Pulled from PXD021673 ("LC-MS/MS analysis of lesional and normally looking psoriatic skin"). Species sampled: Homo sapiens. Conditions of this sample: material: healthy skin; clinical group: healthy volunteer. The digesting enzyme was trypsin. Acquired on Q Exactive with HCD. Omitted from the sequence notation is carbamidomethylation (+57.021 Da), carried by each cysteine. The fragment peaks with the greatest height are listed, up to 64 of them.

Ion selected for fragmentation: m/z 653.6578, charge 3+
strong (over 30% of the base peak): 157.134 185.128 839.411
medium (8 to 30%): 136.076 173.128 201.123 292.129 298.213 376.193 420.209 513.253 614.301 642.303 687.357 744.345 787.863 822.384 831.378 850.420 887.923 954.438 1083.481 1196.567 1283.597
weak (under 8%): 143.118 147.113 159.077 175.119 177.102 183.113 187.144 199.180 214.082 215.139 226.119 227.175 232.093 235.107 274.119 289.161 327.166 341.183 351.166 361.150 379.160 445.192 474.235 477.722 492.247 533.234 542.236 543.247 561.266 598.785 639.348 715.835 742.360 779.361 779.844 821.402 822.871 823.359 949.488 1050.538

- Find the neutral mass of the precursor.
  Applying (m/z − 1.00728) × 3 yields 1957.952 Da.

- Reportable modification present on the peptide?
  No, nothing to report.

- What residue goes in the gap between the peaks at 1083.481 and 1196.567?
  Difference 113.086, in line with leucine or isoleucine (L/I) (residue mass 113.084).

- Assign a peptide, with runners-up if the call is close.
  ALLSSGFSLEDPQTHSNR (prob. 99%)

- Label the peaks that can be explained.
  175.119,y1
289.161,y2
376.193,y3
513.253,y4
614.301,y5
742.360,y6
839.411,y7
420.209,y7^2+
954.438,y8
477.722,y8^2+
1083.481,y9
1196.567,y10
598.785,y10^2+
1283.597,y11
642.303,y11^2+
715.835,y12^2+
744.345,y13^2+
787.863,y14^2+
831.378,y15^2+
887.923,y16^2+
185.128,b2
298.213,b3
821.402,y7-H2O
822.384,y7-NH3
533.234,y9-H2O^2+
822.871,y15-NH3^2+
157.134,a2
173.128,int. LS-CO
183.113,int. LS-H2O
199.180,int. LL-CO
201.123,int. LS
214.082,int. SSG-H2O
226.119,int. PQ
227.175,int. LL
232.093,int. SSG
235.107,int. FS
274.119,int. SGF-H2O
292.129,int. SGF
327.166,int. PQT
379.160,int. SSGF
445.192,int. SLED

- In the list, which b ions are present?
  b2 and b3.

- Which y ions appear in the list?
  y1, y2, y3, y4, y5, y6, y7, y8, y9, y10, y11, y12, y13, y14, y15 and y16.

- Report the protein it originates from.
  Heat shock protein HSP 90-beta (HSP90AB1, P08238), residues 662 to 679.

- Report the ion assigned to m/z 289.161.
  What appears at m/z 289.161 is y2, namely the last 2 residues (NR), charge 1+.